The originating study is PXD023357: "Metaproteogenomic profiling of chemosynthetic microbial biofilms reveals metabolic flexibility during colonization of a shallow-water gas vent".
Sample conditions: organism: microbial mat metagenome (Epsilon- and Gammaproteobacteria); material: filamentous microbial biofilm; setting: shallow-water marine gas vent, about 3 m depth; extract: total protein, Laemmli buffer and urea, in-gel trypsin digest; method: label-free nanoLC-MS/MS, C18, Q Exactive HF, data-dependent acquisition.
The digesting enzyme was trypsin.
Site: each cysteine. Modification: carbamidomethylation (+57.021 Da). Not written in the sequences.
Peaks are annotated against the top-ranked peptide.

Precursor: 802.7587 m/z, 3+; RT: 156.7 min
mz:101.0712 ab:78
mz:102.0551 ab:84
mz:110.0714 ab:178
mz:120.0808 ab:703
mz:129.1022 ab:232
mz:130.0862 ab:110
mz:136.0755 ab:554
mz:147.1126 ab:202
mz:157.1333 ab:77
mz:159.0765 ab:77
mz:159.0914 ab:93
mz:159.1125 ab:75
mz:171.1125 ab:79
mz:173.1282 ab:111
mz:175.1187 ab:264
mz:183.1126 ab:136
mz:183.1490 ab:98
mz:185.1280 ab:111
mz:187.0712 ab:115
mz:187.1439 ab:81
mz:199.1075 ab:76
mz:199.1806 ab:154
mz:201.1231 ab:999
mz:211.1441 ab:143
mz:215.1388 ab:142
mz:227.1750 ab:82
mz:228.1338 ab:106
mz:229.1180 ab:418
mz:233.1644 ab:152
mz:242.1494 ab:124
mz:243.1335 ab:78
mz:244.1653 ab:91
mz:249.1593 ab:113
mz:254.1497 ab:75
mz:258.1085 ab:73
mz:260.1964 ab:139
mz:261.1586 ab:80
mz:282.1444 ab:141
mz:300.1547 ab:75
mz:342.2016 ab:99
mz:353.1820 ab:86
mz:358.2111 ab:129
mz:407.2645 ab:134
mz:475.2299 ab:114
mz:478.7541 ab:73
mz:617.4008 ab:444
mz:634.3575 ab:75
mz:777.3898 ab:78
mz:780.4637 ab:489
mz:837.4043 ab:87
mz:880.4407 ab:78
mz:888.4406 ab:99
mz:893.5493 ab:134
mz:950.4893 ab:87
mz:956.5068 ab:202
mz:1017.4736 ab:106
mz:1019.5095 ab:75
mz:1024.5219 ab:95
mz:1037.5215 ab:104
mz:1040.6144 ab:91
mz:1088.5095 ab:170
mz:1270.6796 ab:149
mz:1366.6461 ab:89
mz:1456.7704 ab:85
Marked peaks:
- y_1, 147.11
- y_2, 260.20
- y_3, 407.26
- y_5, 617.40
- y_6, 780.46
- y_7, 893.55
- y_8, 1040.61
- y_10, 1270.68
- y_12, 1456.77
- b_2, 229.12
- b_3, 342.20
- b_7, 837.40
- b_8, 950.49
- b_9, 1037.52
- b_12, 1366.65
- y_1-H2O, 129.10
- y_1-NH3, 130.09
- y_17-NH3^2, 1024.52
- b_9-H2O, 1019.51
- a_2, 201.12
- internal-PL-CO, 183.15
- internal-LL-CO, 199.18
- internal-PL, 211.14
- internal-LL, 227.18
- internal-FI-CO, 233.16
- internal-LQ, 242.15
- internal-QE, 258.11
- internal-FI, 261.16
- internal-PLF, 358.21
- imm. Q, 101.07
- imm. E, 102.06
- imm. H, 110.07
- imm. F, 120.08
- imm. Y, 136.08
Call: DLLQETHLSVN[+0.9840]DFIYPLFIK
Probability correct: 0.98
Modifications: deamidation on N11
Elemental formula: C114H172N24O33
Monoisotopic mass: 2405.2519 Da
Matched intensity: 68%
Cleavages seen: 13 of 19